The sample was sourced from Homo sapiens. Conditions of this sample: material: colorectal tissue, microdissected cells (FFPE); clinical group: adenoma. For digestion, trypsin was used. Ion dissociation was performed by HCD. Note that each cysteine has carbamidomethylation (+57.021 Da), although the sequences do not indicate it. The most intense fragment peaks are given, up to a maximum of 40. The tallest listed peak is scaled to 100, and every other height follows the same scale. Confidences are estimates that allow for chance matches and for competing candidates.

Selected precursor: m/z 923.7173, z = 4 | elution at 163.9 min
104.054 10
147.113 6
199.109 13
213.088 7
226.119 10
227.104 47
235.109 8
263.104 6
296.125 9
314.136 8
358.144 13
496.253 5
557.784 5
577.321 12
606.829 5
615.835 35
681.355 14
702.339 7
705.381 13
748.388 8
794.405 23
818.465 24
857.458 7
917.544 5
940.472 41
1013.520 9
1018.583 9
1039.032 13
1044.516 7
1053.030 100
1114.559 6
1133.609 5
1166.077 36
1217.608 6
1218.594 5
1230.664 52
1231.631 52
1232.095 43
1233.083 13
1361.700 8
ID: DFEPERVVAAPQRPGTEPQPEMPDTVLQSETLK (prob. 90%)
Chemical formula: C160H255N43O55S | Calculated mass: 3690.8199 Da | Intensity explained: 77% | Cleavages seen: 13 of 32 | From protein: Mitochondrial proton/calcium exchanger protein (LETM1, O95202) | Organism: Homo sapiens | Precursor neutral mass: 3690.840 Da
Fragment annotation:
- b19++, 1053.030
- y11+, 1230.664
- internal-EP, 227.104
- b17++, 940.472
- b21++, 1166.077
- y11++, 615.835
- y7+, 818.465
- y14++, 794.405
- y12++, 681.355
- internal-PEM, 358.144
- internal-EP-CO, 199.109
- y6+, 705.381
- y5+, 577.321
- internal-PQ, 226.119
- Imm-M, 104.054
- internal-PDT-H2O, 296.125
- y9+, 1018.583
- a2+, 235.109
- y12+, 1361.700
- b13++, 748.388
- internal-PDT, 314.136
- b19-NH3++, 1044.516
- internal-PD, 213.088
- b2+, 263.104
- b10+, 1114.559
- y1+, 147.113
- y10+, 1133.609
- y11-H2O++, 606.829
- b10++, 557.784